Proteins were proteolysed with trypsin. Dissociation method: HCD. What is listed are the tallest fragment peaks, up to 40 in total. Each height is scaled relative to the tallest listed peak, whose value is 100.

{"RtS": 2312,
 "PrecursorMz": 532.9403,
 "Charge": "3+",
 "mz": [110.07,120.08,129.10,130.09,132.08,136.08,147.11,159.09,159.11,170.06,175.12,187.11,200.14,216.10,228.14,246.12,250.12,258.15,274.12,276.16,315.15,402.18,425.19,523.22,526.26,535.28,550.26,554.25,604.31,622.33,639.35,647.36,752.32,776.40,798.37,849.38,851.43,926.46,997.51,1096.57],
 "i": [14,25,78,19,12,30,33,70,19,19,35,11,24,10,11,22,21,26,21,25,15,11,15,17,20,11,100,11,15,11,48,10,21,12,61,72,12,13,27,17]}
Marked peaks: 147.11 [y(1) +K]; 276.16 [y(2) +E]; 554.25 [y(4) +YD]; 798.37 [y(6) +PF]; 926.46 [y(7) +K]; 997.51 [y(8) +A]; 1096.57 [y(9) +V]; 187.11 [b(2) +VS]; 129.10 [y(1)-H2O]; 130.09 [y(1)-NH3]; 258.15 [y(2)-H2O]; 159.11 [a(2)]; 402.18 [internal-SWQ]; 523.22 [internal-PFYD]; 120.08 [immonium F]; 136.08 [immonium Y]; 159.09 [immonium W]
Top hit: VSWQVAKPFYDEK
Match confidence: 99%
PTMs: none
Chemical formula: C76H109N17O21
Calculated monoisotopic mass: 1595.7984 Da
Mass error: +0.4 ppm
Cleavages seen: 8 of 12
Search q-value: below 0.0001
Precursor neutral mass: 1595.799 Da